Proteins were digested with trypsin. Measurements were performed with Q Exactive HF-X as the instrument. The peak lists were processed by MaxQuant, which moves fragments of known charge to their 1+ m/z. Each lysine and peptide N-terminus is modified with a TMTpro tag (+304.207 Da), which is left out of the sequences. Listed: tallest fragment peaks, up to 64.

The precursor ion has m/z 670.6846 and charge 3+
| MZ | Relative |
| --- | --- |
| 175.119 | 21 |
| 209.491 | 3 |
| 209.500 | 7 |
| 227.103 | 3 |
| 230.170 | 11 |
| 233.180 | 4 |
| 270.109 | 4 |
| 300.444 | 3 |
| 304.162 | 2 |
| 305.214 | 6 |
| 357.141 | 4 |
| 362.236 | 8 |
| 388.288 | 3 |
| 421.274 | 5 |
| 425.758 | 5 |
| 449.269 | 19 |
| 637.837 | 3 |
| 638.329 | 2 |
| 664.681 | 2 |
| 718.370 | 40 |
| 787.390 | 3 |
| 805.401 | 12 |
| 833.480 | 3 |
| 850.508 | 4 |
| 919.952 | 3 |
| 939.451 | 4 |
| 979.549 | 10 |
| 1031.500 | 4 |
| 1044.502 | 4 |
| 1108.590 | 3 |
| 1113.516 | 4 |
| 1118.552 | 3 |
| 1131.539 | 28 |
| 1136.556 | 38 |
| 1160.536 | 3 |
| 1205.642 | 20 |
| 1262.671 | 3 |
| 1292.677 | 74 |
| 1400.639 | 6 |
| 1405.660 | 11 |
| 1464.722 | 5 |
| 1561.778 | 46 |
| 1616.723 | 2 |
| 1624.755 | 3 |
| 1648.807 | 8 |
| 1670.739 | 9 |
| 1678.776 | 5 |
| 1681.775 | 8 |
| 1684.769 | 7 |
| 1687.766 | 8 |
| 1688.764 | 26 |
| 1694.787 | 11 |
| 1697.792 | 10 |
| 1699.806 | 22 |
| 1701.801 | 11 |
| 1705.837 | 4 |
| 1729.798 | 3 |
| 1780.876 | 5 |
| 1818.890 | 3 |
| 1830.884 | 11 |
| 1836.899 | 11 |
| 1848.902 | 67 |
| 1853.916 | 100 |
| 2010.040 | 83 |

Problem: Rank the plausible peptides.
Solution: GSPGDSPEENKER
Probability correct: 0.99

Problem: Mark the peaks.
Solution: y1 (175.119), PGD internal (270.109), y2 (304.162), cleaved tag (305.214), SPGD internal (357.141), b1 (362.236), a2 (421.274), y4++ (425.758), b2 (449.269), y8-H2O++ (637.837), y8-NH3++ (638.329), precursor-H2O+++ (664.681), b5 (718.370), b6-H2O (787.390), b6 (805.401), y4-NH3 (833.480), y4 (850.508), y5 (979.549), b8 (1031.500), y6 (1108.590), b9 (1160.536), y7 (1205.642), y8 (1292.677), y10 (1464.722), y11 (1561.778), y12 (1648.807), b12-NH3 (1818.890), precursor (2010.040)

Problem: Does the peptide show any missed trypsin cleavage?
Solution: Missed sites: 1, after K11.

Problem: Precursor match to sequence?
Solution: The error is +0.4 ppm, given a calculated m/z of 670.6843.

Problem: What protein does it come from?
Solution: Myosin light chain kinase 3 (MYLK3, Q32MK0), residues 151 to 163.

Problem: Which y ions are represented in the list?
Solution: y1, y2, y4, y5, y6, y7, y8, y10, y11 and y12.